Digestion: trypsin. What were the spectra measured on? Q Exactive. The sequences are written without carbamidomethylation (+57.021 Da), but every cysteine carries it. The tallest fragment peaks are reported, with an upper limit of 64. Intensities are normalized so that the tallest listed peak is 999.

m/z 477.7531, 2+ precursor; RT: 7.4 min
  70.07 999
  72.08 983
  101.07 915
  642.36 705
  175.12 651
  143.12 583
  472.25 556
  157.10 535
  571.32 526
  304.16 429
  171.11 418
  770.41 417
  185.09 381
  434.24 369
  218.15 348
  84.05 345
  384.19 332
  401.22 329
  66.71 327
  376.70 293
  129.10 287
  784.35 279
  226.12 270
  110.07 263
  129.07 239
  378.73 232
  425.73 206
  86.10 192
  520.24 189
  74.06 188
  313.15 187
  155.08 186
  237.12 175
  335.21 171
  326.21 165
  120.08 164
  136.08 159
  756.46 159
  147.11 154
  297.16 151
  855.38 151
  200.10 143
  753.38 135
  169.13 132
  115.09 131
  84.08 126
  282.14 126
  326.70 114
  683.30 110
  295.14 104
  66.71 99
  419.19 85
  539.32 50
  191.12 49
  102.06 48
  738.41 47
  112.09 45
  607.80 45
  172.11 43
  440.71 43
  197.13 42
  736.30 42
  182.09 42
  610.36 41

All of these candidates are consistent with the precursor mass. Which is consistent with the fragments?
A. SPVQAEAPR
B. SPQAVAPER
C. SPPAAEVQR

Answer: B
The counts of b and y ions that match are 5 for A, 11 for B and 5 for C.

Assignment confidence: 99%
Annotated peaks: 175.12 y1, 304.16 y2, 401.22 y3, 472.25 y4, 571.32 y5, 642.36 y6, 770.41 y7, 434.24 y8^2+, 185.09 b2, 313.15 b3, 384.19 b4, 753.38 y7-NH3, 376.70 y7-H2O^2+, 425.73 y8-NH3^2+, 295.14 b3-H2O, 157.10 a2, 143.12 AV-CO internal, 171.11 AV internal, 172.11 QA-CO internal, 200.10 QA internal, 226.12 PQ internal, 297.16 PQA internal, 70.07 imm(P), 72.08 imm(V), 84.05 imm(E-H2O), 101.07 imm(Q), 102.06 imm(E), 112.09 imm(R-NH3)